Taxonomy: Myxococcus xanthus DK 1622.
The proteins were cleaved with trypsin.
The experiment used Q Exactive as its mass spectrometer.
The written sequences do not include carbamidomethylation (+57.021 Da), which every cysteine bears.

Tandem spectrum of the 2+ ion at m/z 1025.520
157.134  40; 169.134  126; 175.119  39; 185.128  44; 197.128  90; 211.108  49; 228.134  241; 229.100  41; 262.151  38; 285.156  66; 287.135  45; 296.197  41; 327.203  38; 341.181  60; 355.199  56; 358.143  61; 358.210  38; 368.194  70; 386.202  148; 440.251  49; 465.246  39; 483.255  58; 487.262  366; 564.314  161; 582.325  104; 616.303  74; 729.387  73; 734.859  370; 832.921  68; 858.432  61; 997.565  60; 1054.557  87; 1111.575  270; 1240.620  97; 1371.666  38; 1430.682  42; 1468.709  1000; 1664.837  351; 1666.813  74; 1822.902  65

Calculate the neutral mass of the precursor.
2049.025 Da, obtained as 2 × (m/z − 1.00728).

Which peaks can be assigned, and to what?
[(175.119, "y1"), (262.151, "y2"), (487.262, "y5"), (616.303, "y6"), (729.387, "y7"), (858.432, "y8"), (1054.557, "y10"), (1111.575, "y11"), (1240.620, "y12"), (1371.666, "y13"), (1468.709, "y14"), (734.859, "y14++"), (1664.837, "y16"), (832.921, "y16++"), (1822.902, "y18"), (228.134, "b2"), (285.156, "b3"), (386.202, "b4"), (483.255, "b5"), (582.325, "b6"), (211.108, "b2-NH3"), (368.194, "b4-H2O"), (465.246, "b5-H2O"), (564.314, "b6-H2O"), (358.210, "a4"), (169.134, "int(PV-CO)"), (197.128, "int(PV)"), (229.100, "int(PM)"), (287.135, "int(QGT)"), (355.199, "int(GTPV)"), (358.143, "int(PME)")]

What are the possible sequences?
VQGTPVPMEGPVELEPGASR
Match probability: 99%

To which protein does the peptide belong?
histidine kinase (MXAN_7206, Q1CWA4), residues 674 to 693.

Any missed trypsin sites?
No.